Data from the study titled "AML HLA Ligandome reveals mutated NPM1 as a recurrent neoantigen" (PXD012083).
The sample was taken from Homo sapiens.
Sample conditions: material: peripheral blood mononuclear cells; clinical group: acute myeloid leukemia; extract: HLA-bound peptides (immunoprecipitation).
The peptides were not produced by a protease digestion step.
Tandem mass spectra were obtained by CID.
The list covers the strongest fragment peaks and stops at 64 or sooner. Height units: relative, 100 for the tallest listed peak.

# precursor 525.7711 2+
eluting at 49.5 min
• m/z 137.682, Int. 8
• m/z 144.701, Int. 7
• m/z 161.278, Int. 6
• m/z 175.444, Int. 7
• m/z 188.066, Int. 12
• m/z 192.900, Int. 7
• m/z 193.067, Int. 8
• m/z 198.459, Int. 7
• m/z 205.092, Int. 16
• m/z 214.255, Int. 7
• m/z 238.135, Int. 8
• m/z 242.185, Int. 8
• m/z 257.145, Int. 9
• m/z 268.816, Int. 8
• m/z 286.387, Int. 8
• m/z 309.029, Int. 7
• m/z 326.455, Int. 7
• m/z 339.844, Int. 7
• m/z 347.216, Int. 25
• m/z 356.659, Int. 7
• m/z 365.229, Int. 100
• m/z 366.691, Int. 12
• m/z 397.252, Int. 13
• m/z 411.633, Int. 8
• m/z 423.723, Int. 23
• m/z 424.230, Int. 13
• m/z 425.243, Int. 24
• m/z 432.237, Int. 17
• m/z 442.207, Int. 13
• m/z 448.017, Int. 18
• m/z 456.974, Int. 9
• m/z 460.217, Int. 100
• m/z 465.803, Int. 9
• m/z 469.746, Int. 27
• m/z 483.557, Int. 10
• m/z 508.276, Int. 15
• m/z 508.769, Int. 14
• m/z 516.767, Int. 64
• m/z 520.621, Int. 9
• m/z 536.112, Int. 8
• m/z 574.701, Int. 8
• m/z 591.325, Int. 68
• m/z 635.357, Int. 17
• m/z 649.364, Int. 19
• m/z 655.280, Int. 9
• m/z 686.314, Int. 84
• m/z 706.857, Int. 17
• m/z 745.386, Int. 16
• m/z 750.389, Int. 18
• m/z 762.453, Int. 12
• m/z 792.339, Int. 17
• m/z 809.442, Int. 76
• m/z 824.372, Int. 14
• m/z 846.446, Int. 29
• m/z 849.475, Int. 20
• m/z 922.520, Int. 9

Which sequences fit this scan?
1. KVHPEPGTW [98%]

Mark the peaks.
m/z 347.216: b3-H2O
m/z 365.229: b3
m/z 423.723: b8++
m/z 442.207: y4-H2O
m/z 460.217: y4
m/z 516.767: parent-H2O++
m/z 591.325: b5
m/z 686.314: y6
m/z 846.446: b8

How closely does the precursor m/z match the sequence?
Expected m/z 525.7720; deviation -1.7 ppm.

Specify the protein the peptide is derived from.
Sulfotransferase 1A1 (SULT1A1, P50225), residues 147 to 155.